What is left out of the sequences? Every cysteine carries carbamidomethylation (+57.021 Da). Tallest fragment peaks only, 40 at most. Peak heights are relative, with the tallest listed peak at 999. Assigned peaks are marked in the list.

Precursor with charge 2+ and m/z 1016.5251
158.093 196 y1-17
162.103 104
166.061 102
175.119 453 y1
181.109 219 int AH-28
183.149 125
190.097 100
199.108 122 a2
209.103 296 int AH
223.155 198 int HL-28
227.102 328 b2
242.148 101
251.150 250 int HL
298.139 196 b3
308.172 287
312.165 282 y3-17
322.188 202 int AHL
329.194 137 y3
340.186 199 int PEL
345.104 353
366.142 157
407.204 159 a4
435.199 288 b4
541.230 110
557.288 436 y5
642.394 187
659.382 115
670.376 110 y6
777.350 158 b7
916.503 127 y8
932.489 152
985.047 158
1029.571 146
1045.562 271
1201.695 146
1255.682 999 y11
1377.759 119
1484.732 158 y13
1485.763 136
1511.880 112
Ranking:
* PEAHLNDPELFVLPMPGR	0.99
Modified residues: none; Molecular formula: C92H142N24O26S; Mass error: +5.3 ppm; Cleavages seen: 10 of 17; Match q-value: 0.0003; Protein's organism: Chlamydomonas reinhardtii

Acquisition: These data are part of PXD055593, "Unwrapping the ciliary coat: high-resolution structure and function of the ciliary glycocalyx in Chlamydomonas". This one is from Chlamydomonas reinhardtii. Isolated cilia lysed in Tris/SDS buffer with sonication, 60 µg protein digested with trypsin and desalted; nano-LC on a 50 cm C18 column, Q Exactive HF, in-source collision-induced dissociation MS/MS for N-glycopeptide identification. Sample conditions: strain: M32; genotype: wild type; material: isolated cilia. enzyme=trypsin. The peptide ions were fragmented by HCD; the mass spectrometer was Q Exactive HF.